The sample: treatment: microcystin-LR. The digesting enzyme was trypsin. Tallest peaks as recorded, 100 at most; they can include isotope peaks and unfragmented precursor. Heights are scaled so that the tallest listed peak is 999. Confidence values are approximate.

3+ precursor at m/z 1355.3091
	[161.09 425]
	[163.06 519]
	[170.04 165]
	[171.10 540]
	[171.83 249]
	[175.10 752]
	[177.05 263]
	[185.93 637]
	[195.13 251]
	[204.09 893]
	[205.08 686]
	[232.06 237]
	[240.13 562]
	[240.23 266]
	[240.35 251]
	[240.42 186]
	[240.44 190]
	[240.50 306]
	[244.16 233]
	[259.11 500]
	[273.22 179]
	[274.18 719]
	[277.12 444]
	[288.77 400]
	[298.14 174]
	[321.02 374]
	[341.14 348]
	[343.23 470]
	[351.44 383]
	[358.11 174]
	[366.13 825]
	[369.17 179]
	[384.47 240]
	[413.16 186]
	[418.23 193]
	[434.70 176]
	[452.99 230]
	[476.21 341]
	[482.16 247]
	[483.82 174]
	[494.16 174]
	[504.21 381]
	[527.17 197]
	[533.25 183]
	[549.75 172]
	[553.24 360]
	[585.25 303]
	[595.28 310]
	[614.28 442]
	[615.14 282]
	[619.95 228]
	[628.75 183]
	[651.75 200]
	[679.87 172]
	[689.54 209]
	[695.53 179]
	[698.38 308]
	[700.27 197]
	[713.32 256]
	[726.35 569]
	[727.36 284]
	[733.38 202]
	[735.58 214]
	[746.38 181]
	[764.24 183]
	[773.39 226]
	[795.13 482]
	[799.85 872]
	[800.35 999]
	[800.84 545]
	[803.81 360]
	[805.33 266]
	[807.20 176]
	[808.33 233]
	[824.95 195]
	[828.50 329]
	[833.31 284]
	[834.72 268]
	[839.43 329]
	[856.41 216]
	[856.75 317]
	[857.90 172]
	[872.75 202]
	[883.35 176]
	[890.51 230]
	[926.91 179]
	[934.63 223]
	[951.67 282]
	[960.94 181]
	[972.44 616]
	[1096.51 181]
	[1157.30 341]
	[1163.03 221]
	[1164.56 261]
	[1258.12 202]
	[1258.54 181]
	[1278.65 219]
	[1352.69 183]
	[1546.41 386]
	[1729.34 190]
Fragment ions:
* 418.23 = y3 +WGR
* 1258.54 = y10
* 799.85 = y13^2 +PQD
* 856.41 = y14^2 +L
* 839.43 = b8
* 1278.65 = b12-H2O
* 800.35 = y13^2 iso1
* 800.84 = y13^2 iso2
Possible identities:
1. LAEPVELSN[Deamidated]TIQVAC[Carbamidomethyl]IPEEGSLLPQDYPC[Carbamidomethyl]YVTGWGR at M+1: 25%
2. LAEPVELSNTIQVAC[Carbamidomethyl]IPEEGSLLPQDYPC[Carbamidomethyl]YVTGWGR at M+2: 20%
3. LAEPVELSNTIQ[Deamidated]VAC[Carbamidomethyl]IPEEGSLLPQDYPC[Carbamidomethyl]YVTGWGR at M+1: 5%
4. LAEPVELSNTIQVAC[Carbamidomethyl]IPEEGSLLPQ[Deamidated]DYPC[Carbamidomethyl]YVTGWGR at M+1: 5%
Neutral mass: 4062.905 Da (M+1 peak)